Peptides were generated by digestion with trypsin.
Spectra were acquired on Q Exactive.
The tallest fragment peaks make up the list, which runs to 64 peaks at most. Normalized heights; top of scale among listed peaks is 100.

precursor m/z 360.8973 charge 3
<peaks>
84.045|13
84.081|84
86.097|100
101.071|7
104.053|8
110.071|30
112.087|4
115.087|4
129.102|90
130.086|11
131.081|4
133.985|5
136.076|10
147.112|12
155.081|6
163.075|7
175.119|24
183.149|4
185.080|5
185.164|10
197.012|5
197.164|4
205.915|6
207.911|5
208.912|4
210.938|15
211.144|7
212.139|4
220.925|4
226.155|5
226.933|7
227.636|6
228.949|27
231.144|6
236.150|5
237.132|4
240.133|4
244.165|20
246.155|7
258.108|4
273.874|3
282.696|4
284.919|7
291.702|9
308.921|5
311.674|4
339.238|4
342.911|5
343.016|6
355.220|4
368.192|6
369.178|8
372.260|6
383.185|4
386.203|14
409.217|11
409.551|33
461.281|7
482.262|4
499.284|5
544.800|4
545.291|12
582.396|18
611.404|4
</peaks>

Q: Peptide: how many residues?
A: 9 residues in total.

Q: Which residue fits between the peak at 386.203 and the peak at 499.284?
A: Peak-to-peak difference 113.081; matches leucine or isoleucine (L/I), residue mass 113.084.

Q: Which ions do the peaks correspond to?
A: y1 +K (147.112), y2 +P (244.165), y3 +K (372.260), y5 +PL (582.396), y5^2 (291.702), b3 +KEQ (386.203), b4 +I (499.284), y1-H2O (129.102), y1-NH3 (130.086), y2-H2O (226.155), b2-H2O (240.133), b3-H2O (368.192), b3-NH3 (369.178), b4-NH3 (482.262), int PLK (339.238), Imm-E-H2O (84.045), Imm-K-NH3 (84.081), Imm-L/I (86.097), Imm-Q (101.071)

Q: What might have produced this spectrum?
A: KEQIPLKPK
Certainty: high
Lower-ranked matches: none found

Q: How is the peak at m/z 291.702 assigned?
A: The m/z 291.702 peak is y5^2, meaning the last 5 residues (PLKPK), charge 2+.

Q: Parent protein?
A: Translation initiation factor IF-2, mitochondrial (MTIF2, P46199, Homo sapiens), residues 498 to 506.